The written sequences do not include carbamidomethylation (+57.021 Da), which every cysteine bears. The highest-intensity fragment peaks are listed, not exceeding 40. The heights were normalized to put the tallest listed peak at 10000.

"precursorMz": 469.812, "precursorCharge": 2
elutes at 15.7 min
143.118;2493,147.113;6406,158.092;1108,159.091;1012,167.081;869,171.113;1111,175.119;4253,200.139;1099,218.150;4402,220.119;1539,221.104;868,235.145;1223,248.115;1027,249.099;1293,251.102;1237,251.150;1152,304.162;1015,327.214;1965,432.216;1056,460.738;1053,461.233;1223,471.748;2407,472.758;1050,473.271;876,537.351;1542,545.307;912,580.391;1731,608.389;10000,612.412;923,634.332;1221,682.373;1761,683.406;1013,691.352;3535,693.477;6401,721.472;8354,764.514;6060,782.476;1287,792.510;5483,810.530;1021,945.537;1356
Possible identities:
* AVRPIALAK - secure, 99%
Elemental formula: C43H79N13O10; Bond coverage: 6 of 8; Observed mass: 937.609 Da; Residues whose order the peaks leave open: A1-V2, P4-I5
Peak assignments:
143.118 → a2
147.113 → y1
171.113 → b2
200.139 → y2-H2O
218.150 → y2
327.214 → b3
537.351 → b5
580.391 → a6
608.389 → b6
612.412 → y6
693.477 → a7
721.472 → b7
764.514 → a8
792.510 → b8

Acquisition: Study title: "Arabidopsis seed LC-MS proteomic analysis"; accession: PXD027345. The origin of the sample is Arabidopsis thaliana. Experimental condition: strain: Columbia-0; material: germinating seeds; genotype: wild type; extract: total protein, chloroform/methanol precipitation, tryptic digest. Proteins were subjected to digestion with trypsin. Spectra were acquired by HCD fragmentation; the instrument was Q Exactive HF.